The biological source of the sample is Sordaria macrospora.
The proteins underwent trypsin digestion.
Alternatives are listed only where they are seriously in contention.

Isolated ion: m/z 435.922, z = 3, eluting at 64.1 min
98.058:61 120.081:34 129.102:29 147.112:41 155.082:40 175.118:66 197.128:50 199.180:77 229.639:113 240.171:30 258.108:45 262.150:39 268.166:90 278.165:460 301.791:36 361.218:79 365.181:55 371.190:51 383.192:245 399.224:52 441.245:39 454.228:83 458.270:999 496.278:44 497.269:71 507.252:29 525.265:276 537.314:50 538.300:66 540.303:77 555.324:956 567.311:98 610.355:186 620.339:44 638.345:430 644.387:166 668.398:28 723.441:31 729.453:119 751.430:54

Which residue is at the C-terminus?
Arginine (R).

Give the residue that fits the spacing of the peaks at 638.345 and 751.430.
The spacing comes out at 113.085. That corresponds to leucine or isoleucine (L/I), residue mass 113.084.

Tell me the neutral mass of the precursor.
The m/z less the proton mass (1.00728), all multiplied by 3, is 1304.744 Da.

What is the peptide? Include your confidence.
IPGLDAALPPVSR, 0.98

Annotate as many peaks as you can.
175.118 (y1+), 262.150 (y2+), 361.218 (y3+), 458.270 (y4+), 229.639 (y4++), 555.324 (y5+), 278.165 (y5++), 668.398 (y6+), 268.166 (b3+), 496.278 (b5+), 567.311 (b6+), 638.345 (b7+), 751.430 (b8+), 441.245 (y4-NH3+), 537.314 (y5-H2O+), 538.300 (y5-NH3+), 620.339 (b7-H2O+), 240.171 (a3+), 610.355 (a7+), 723.441 (a8+), 155.082 (internal-PG), 197.128 (internal-PV), 258.108 (internal-DAA), 371.190 (internal-LDAA), 383.192 (internal-PGLD), 454.228 (internal-PGLDA), 525.265 (internal-PGLDAA)

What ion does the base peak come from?
The peak at m/z 458.270 belongs to y4+, i.e. the last 4 residues (PVSR), charge 1+.

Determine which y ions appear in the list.
y1, y2, y3, y4, y5 and y6.

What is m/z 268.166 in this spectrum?
m/z 268.166 is labelled b3+, which refers to the first 3 residues (IPG), charge 1+.

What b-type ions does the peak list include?
b3, b5, b6, b7 and b8.